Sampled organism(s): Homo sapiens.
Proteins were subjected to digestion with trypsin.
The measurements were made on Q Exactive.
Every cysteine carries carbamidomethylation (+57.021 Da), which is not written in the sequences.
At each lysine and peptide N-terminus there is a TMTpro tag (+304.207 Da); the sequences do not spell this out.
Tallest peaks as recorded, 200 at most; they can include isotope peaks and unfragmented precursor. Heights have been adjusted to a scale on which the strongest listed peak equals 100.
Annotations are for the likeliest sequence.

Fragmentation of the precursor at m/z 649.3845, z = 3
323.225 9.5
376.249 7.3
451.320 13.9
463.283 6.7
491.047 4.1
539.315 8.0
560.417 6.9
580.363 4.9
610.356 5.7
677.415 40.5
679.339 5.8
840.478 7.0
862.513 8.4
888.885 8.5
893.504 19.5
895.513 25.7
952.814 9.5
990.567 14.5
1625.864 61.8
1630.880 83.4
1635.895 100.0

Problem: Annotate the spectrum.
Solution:
b1	376.249
y1	451.320
b2	463.283
y2	580.363
b3	610.356
y3	677.415
y4	840.478
b5-NH3	862.513
b7-NH3	990.567

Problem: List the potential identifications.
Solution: ASFLRAGVYPEK (prob. 0.99)

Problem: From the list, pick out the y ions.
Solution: y1, y2, y3 and y4.

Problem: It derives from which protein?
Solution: Dynamin-2 (DNM2, P50570), residues 618 to 629.